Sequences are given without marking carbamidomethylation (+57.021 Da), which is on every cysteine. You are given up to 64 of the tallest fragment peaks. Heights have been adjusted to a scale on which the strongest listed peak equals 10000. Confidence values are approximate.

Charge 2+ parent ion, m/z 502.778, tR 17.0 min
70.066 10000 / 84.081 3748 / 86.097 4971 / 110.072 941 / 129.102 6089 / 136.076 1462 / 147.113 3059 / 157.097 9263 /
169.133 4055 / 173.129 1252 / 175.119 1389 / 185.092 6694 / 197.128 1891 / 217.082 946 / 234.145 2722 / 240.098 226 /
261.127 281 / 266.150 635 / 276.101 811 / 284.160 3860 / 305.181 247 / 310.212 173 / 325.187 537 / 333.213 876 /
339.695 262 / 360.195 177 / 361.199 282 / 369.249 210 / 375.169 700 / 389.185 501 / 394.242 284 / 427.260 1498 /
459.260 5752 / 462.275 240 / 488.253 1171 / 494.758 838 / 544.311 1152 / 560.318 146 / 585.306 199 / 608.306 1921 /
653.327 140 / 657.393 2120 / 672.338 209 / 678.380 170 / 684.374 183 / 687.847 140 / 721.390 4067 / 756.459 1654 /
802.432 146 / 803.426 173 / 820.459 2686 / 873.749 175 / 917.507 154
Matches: {"SPVIM(ox)QVSK": 0.99}
Mods: oxidation on M5; Chemical formula: C43H77N11O14S; Calculated mass: 1003.5372 Da; Explained intensity: 90%; Observed mass: 1003.541 Da; Order taken from the database: M5-Q6
Identified fragments: imm(P) 70.07, imm(K-NH3) 84.08, imm(L/I) 86.10, y1-H2O 129.10, y1 147.11, a2 157.10, int(PV-CO) 169.13, b2 185.09, int(PV) 197.13, y2 234.15, int(IM(ox)) 261.13, b3-H2O 266.15, int(M(ox)Q) 276.10, b3 284.16, int(PVI) 310.21, y3 333.21, int(VIM(ox)) 360.20, y6++ 361.20, int(M(ox)QV) 375.17, int(IM(ox)Q) 389.19, y8-CH4SO++ 427.26, y8++ 459.26, int(VIM(ox)Q) 488.25, y5-CH4SO 544.31, int(PVIM(ox)Q) 585.31, y5 608.31, y6-CH4SO 657.39, b6 672.34, int(PVIM(ox)QV) 684.37, y6 721.39, y7-CH4SO 756.46, y7-NH3 803.43, y7 820.46, y8 917.51

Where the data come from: Protein cleavage by trypsin. MS instrument: Q Exactive HF.